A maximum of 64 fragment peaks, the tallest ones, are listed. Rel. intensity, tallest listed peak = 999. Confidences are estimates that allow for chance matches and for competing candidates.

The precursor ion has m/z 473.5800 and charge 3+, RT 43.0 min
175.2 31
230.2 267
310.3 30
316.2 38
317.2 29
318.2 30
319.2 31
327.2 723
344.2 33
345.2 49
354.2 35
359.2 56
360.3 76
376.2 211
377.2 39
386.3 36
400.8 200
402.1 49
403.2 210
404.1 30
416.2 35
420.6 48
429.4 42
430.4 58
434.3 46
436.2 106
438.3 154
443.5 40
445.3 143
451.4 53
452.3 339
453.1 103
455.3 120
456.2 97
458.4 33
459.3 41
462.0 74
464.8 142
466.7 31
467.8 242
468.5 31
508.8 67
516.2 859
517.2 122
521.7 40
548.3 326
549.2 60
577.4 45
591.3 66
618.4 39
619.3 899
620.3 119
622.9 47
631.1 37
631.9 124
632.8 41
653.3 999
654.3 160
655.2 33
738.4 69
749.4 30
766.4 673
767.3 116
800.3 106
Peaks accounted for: 175.2 -> y(1) +R, 403.2 -> y(2) +C(nem), 516.2 -> y(3) +L, 653.3 -> y(4) +H, 327.2 -> y(4)(2+), 800.3 -> y(5) +F, 400.8 -> y(5)(2+), 436.2 -> y(6)(2+) +A, 521.7 -> y(8)(2+) +GN, 434.3 -> b(2) +(tmt)-FG, 548.3 -> b(3) +N, 619.3 -> b(4) +A, 766.4 -> b(5) +F, 452.3 -> b(6)(2+) +H, 508.8 -> b(7)(2+) +L, 622.9 -> b(8)(2+) +C(nem), 416.2 -> b(2)-H2O, 467.8 -> parent-H2O(3+), 404.1 -> y(2)+i, 517.2 -> y(3)+i, 549.2 -> b(3)+i, 620.3 -> b(4)+i, 654.3 -> y(4)+i, 767.3 -> b(5)+i
Match: (tmt)-FGNAFHLC(nem)R
Estimated confidence: 0.99
Other candidates: none in contention
Modified residues: a TMT 6/10/11-plex tag on the N-terminus and N-ethylmaleimide on C8 | Elemental formula: C62[13C]4H96N17[15N]O15S | Calculated mass: 1417.7128 Da | Mass error: +3.8 ppm | Bonds covered: 8 of 8 | Measured neutral mass: 1417.718 Da | Order not shown by the fragments: none

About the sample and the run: Sampled organism(s): Mus musculus. Enzyme: trypsin. Measured on LTQ Orbitrap Velos (CID). Low-resolution MS/MS; allow 0.5 m/z on fragment masses.